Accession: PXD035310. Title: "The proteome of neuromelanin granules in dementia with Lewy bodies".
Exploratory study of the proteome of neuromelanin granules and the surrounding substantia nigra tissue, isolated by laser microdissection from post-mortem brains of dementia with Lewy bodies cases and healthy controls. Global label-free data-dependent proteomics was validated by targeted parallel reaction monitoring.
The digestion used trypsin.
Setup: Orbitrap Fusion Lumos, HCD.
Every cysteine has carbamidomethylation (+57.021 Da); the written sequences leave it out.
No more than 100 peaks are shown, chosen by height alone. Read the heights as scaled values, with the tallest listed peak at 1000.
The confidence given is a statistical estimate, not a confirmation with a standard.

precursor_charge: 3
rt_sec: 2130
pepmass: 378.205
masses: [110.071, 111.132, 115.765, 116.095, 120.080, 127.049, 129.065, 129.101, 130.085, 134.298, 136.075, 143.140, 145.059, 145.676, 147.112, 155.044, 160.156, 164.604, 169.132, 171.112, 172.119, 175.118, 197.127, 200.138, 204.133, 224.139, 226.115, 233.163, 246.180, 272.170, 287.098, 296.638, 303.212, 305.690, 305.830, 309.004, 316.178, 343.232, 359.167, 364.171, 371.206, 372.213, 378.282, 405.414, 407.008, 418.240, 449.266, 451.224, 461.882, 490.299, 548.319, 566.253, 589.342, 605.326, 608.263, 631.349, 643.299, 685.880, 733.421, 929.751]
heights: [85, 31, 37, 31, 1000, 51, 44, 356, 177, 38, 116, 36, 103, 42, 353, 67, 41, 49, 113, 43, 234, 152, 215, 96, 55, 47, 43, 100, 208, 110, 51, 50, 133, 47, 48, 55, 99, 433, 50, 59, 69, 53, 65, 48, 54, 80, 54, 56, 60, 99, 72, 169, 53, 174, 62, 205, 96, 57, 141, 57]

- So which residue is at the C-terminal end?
  The residue is lysine (K).

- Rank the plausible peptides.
  1) DGNLKDFPVK | 0.99

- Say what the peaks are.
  [(120.080, "imm(F)"), (129.101, "y(1)-H2O"), (130.085, "y(1)-NH3"), (145.059, "a(2)"), (147.112, "y(1)"), (155.044, "b(2)-H2O"), (169.132, "int PV-CO"), (172.119, "y(3)^2+"), (197.127, "int PV"), (246.180, "y(2)"), (287.098, "b(3)"), (343.232, "y(3)"), (490.299, "y(4)"), (605.326, "y(5)"), (643.299, "b(6)"), (733.421, "y(6)")]

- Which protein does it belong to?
  Protein-arginine deiminase type-2 (PADI2, Q9Y2J8), residues 374 to 383.